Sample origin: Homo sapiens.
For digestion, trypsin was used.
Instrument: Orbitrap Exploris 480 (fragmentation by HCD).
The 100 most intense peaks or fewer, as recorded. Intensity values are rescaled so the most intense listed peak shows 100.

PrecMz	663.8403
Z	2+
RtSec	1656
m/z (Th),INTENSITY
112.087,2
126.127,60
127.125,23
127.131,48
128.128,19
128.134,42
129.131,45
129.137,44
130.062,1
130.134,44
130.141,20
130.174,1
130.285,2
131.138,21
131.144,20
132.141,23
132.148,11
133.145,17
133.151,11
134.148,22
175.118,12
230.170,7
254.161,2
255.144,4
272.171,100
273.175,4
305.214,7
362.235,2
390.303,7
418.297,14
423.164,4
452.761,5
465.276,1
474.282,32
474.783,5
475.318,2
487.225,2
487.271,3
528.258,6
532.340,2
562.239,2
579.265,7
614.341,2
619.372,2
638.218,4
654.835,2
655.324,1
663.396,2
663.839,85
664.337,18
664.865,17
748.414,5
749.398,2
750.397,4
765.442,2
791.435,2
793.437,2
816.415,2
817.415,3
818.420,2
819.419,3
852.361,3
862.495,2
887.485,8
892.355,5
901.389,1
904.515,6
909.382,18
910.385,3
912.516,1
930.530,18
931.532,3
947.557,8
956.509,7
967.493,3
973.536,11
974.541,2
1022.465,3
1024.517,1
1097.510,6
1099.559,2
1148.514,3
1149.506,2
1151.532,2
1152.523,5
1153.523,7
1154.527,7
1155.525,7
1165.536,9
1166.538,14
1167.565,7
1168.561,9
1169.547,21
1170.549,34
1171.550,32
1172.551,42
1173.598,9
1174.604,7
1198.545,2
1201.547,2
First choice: [TMTpro]-IGGSERC[Trioxidation]PR [probable]
Molecular formula: C46[13C]7H92N16[15N]2O19S | Backbone bonds with an ion: 8 of 8 | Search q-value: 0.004 | Protein: Cysteine and glycine-rich protein 1 (CSRP1, P21291) | Position in protein: 113-121 | Protein's organism: Homo sapiens | Observed mass: 1325.666 Da
Explained peaks: 272.171 = y(2); 663.839 = prec++; 126.127 = reporter; 127.131 = reporter; 129.131 = reporter; 130.134 = reporter; 129.137 = reporter; 128.134 = reporter; 127.125 = reporter; 132.141 = reporter; 134.148 = reporter; 131.138 = reporter; 131.144 = reporter; 130.141 = reporter; 128.128 = reporter; 664.337 = prec++ 13C; 909.382 = y(8); 133.145 = reporter; 418.297 = b(1); 175.118 = y(1); 132.148 = reporter; 133.151 = reporter; 887.485 = b(6)-NH3; 305.214 = cleaved tag; 390.303 = a(1); 579.265 = y(4); 528.258 = b(7)++; 904.515 = b(6); 452.761 = b(6)++; 892.355 = y(8)-NH3; 748.414 = b(5); 273.175 = y(2) 13C; 423.164 = y(3); 255.144 = y(2)-NH3; 910.385 = y(8) 13C; 852.361 = y(7); 532.340 = b(3); 562.239 = y(4)-NH3; 254.161 = y(2)-H2O; 475.318 = b(2); 619.372 = b(4); 654.835 = prec-H2O++; 112.087 = imm(R-NH3); 655.324 = prec-NH3++